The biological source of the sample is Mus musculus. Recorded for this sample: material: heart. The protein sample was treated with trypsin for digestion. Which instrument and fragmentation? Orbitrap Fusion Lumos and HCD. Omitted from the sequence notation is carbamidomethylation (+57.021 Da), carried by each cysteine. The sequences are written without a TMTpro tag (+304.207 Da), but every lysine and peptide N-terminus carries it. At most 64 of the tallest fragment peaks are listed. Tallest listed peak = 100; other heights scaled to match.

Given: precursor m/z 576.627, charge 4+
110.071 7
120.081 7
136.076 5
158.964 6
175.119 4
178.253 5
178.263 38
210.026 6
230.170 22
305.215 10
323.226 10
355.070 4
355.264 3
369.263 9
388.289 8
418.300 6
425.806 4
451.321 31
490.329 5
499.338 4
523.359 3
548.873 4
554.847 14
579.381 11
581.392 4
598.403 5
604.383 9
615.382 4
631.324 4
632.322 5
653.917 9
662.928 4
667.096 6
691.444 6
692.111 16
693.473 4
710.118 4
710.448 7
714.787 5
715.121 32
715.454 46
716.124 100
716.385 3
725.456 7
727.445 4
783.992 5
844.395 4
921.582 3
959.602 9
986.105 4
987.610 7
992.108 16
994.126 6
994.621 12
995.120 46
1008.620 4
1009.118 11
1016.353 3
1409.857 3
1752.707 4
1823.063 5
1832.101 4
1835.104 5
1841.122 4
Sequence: KLEEVVNKK
Estimated probability: 99%
Modifications: only the fixed ones; Elemental formula: C80[13C]28H187N17[15N]8O27; Monoisotopic mass: 2302.4730 Da; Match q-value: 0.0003; Source protein: Zinc finger CCCH domain-containing protein 15 (Zc3h15, Q3TIV5); Taxon: Mus musculus
Interpreted peaks: 451.321 [y1], 554.847 [b4 2+], 305.215 [cleaved tag], 369.263 [b1 2+], 653.917 [b6 2+], 604.383 [b5 2+], 490.329 [b3 2+], 598.403 [y5 2+], 783.992 [y8 2+], 425.806 [b2 2+], 499.338 [y3 2+], 548.873 [y4 2+], 662.928 [y6 2+], 727.445 [y7 2+]